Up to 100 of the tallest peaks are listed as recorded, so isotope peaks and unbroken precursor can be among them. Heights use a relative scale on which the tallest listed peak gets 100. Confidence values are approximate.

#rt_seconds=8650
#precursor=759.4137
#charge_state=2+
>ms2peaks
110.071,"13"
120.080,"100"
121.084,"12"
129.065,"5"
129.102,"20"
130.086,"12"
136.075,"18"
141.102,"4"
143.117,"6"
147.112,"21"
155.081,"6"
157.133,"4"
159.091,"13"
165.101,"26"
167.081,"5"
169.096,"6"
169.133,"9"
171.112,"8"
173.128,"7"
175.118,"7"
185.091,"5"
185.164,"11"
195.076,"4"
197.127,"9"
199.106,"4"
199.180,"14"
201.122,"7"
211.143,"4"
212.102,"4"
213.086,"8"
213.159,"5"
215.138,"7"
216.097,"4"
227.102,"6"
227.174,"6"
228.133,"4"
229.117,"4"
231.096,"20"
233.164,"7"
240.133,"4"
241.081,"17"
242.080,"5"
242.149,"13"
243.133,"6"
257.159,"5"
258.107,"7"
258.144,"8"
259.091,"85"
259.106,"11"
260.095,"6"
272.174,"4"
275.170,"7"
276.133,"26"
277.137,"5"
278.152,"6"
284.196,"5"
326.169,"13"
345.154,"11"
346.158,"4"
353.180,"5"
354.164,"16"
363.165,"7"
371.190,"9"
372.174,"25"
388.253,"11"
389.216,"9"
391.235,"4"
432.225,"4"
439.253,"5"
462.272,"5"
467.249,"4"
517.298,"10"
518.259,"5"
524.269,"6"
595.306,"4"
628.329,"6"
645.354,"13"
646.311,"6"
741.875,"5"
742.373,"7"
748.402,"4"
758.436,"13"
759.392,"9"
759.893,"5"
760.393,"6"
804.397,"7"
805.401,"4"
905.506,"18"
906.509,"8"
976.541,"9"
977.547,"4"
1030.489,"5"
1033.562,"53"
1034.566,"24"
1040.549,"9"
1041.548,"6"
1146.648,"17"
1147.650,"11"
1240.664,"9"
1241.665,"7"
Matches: {"EEIIGAFIQELQK": "confident"}
PTMs: none; Chemical formula: C69H112N16O22; Matched intensity: 65%; Bonds covered: 10 of 12; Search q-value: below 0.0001; Protein match: Vasodilator-stimulated phosphoprotein (vaspb, A0A671V2Q8); Protein's organism: Sparus aurata; Measured neutral mass: 1516.813 Da; Residues whose order the peaks leave open: F7-I8
Assignments: 120.080 -> F immonium; 121.084 -> F immonium isotope; 129.065 -> GA internal; 129.102 -> y1-H2O; 130.086 -> y1-NH3; 143.117 -> IG-CO internal; 147.112 -> y1; 171.112 -> IG internal; 199.180 -> II-CO internal; 215.138 -> EI-CO internal; 227.174 -> II internal; 231.096 -> a2; 241.081 -> b2-H2O; 242.149 -> IQ internal; 243.133 -> EI internal; 257.159 -> y2-H2O; 258.107 -> QE internal; 258.144 -> y2-NH3; 259.091 -> b2; 260.095 -> b2 isotope; 275.170 -> y2; 276.133 -> GAF internal; 277.137 -> GAF internal isotope; 284.196 -> IIG internal; 353.180 -> IQE-H2O internal; 354.164 -> b3-H2O; 371.190 -> IQE internal; 372.174 -> b3; 388.253 -> y3; 389.216 -> FIQ internal; 467.249 -> b4-H2O; 517.298 -> y4; 518.259 -> FIQE internal; 524.269 -> b5-H2O; 595.306 -> b6-H2O; 628.329 -> y5-NH3; 645.354 -> y5; 742.373 -> b7-H2O; 905.506 -> y7; 906.509 -> y7 isotope; 976.541 -> y8; 977.547 -> y8 isotope; 1033.562 -> y9; 1034.566 -> y9 isotope; 1146.648 -> y10; 1147.650 -> y10 isotope

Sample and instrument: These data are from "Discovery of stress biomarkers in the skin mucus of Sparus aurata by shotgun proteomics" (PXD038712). The sample was obtained from Sparus aurata. Conditions of this sample: material: skin mucus; treatment: hypoxia. Cleavage enzyme: trypsin. Data were collected on Q Exactive.